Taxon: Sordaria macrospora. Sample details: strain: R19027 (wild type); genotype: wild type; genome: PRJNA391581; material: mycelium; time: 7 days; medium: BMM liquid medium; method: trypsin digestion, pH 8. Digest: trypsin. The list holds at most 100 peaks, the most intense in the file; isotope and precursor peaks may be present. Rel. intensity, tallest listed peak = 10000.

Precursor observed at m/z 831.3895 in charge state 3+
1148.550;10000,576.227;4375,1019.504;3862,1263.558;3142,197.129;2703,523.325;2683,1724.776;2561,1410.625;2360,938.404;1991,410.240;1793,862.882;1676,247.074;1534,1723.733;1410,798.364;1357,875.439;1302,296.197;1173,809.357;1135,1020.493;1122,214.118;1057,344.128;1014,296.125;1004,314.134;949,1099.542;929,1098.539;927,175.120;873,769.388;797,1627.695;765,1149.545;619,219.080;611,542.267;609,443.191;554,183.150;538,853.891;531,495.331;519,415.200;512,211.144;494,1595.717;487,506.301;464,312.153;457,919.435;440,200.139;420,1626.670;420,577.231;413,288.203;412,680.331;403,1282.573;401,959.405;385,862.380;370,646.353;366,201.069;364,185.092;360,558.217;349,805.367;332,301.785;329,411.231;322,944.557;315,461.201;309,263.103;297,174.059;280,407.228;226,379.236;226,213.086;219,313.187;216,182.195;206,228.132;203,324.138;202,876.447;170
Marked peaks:
175.12	y1
288.20	y2
809.36	y4
938.40	y5
1148.55	y7
1263.56	y8
1410.63	y9
1723.73	y12
862.38	y12++
247.07	b2
344.13	b3
443.19	b4
542.27	b5
769.39	b7
461.20	y5-NH3++
219.08	a2
415.20	a4
296.13	internal-PSE-H2O
296.20	internal-PVV
312.15	internal-DPV
313.19	internal-VVN
314.13	internal-PSE
410.24	internal-PVVN
523.33	internal-PVVNL
576.23	internal-PSEFD
577.23	internal-PSEFD 13C
1149.55	y7 13C
Proposed sequence: MDPVVNLPSEFDPLEC(+305.07)ILR
Assignment confidence: 0.90
Modifications: glutathionylation on C16 | Monoisotopic mass: 2491.1433 Da | Cleavages seen: 12 of 18 | Source protein: Indoleamine 2,3-dioxygenase (SMACR_08377, A0A8S8ZL20) | Position in protein: 43-61